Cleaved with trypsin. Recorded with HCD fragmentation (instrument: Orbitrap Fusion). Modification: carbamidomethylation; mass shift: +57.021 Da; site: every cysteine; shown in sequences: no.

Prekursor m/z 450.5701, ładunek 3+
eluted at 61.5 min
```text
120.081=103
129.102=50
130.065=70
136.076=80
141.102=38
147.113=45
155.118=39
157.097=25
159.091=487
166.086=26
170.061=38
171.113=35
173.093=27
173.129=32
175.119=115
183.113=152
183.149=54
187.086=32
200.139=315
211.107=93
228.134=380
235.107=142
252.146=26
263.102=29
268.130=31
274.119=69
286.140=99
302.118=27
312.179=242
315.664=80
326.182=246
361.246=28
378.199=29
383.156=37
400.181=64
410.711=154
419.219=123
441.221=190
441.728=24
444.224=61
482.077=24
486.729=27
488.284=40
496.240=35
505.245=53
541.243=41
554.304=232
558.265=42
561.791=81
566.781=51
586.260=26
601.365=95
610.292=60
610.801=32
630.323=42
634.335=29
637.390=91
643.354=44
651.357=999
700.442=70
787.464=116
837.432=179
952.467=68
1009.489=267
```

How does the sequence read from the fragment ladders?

The neutral mass is 1348.688 Da for the 3+ precursor at m/z 450.5701.

For the y series, read from the C-terminus and start from water plus a proton (19.018):
y1 175.119: +156.101 = R
y2 312.179: +137.060 = H
y3 441.221: +129.042 = E
y4 554.304: +113.083 = L/I
y5 651.357: +97.053 = P
y6 837.432: +186.075 = W
y7 952.467: +115.035 = D
y8 1009.489: +57.022 = G
From the end of the y ladder to the whole peptide (MH+): 340.21 = a gap, not read here

From these steps alone: {340.21}GDWPLEHR. L = Leu or Ile.

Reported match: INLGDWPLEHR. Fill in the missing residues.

340.21 Da is INL, whose residues add up to 340.211.
The peptide's calculated mass is 1348.689 Da.

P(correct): 0.99
Ions assigned: y1+ 175.119 | y2+ 312.179 | y3+ 441.221 | y4+ 554.304 | y5+ 651.357 | y5++ 326.182 | y6+ 837.432 | y6++ 419.219 | y7+ 952.467 | y8+ 1009.489 | y8++ 505.245 | y9++ 561.791 | b2+ 228.134 | y5-NH3+ 634.335 | y6-NH3++ 410.711 | y10-NH3++ 610.292 | b2-NH3+ 211.107 | b5-NH3+ 496.240 | a2+ 200.139 | LG internal 171.113 | LGD internal 286.140 | NLGD internal 400.181 | imm(W) 159.091